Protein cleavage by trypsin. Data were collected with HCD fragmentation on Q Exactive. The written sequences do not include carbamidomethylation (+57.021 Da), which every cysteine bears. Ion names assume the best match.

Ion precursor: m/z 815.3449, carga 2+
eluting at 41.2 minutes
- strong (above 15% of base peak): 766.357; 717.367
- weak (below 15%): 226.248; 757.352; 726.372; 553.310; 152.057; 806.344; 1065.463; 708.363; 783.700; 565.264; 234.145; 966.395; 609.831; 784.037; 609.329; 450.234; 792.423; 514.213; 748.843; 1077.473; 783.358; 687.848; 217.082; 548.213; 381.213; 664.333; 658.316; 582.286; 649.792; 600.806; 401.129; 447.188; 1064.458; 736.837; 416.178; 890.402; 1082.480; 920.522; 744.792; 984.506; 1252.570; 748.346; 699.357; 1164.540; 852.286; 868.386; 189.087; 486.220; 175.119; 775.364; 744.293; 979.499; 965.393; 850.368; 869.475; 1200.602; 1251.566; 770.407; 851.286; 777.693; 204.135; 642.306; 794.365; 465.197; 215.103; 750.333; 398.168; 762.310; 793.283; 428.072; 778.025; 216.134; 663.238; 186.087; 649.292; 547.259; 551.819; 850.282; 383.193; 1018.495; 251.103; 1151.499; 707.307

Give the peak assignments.
189.087 = a2+ | 215.103 = int. VD | 216.134 = y2-H2O+ | 217.082 = b2+ | 234.145 = y2+ | 381.213 = y3+ | 401.129 = b4-H3PO4+ | 450.234 = y4-H3PO4+ | 514.213 = b5-H3PO4+ | 548.213 = y4+ | 565.264 = y5-H3PO4+ | 600.806 = y10-H3PO4++ | 642.306 = b6-H3PO4+ | 649.792 = y10++ | 658.316 = y11-H3PO4++ | 663.238 = y5+ | 664.333 = y6-H3PO4+ | 707.307 = y11++ | 744.293 = y6-H2O+ | 762.310 = y6+ | 766.357 = precursor-H3PO4++ | 770.407 = b7-H3PO4+ | 792.423 = y7-H3PO4+ | 806.344 = precursor-H2O++ | 850.368 = b7-H2O+ | 868.386 = b7+ | 869.475 = b8-H3PO4+ | 890.402 = y7+ | 920.522 = y8-H3PO4+ | 984.506 = b9-H3PO4+ | 1018.495 = y8+ | 1064.458 = b9-H2O+ | 1065.463 = b9-NH3+ | 1082.480 = b9+ | 1151.499 = b10-H3PO4+ | 1200.602 = y10-H3PO4+

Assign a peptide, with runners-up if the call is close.
SEDS(+79.97)LKKVDS(+79.97)FSK (0.98)

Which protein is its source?
Calmodulin-binding transcription activator 1 (CAMTA1, Q9FY74), residues 352 to 364; it is shared, with other genes numbering 5.

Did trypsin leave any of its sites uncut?
2: after K6 and K7.